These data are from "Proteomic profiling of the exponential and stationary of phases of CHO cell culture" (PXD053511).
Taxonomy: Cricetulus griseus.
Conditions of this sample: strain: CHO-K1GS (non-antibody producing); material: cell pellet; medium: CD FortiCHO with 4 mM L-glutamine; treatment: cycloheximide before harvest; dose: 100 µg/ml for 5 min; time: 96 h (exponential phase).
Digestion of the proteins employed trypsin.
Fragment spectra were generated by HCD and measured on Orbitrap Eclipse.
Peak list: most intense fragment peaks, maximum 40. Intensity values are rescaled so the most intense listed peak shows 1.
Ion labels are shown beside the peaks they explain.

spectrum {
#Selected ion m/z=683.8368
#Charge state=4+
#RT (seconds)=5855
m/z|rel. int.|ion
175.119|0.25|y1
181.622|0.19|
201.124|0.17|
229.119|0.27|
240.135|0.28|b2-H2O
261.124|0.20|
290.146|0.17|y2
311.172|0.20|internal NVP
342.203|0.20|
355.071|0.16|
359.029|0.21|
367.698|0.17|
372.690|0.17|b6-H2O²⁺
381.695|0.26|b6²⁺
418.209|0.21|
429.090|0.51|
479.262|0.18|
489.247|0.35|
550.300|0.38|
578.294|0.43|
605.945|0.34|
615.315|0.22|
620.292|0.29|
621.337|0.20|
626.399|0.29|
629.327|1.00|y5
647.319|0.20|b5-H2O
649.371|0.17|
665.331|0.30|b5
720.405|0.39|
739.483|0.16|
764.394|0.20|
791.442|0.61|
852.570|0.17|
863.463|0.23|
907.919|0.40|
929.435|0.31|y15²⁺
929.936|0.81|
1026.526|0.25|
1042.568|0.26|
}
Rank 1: EKPYFPIPEDYTFIQNVPLEDR with a sodium ion in place of a proton (+21.982 Da); the site is not settled, 0.40; alternatively other, 0.60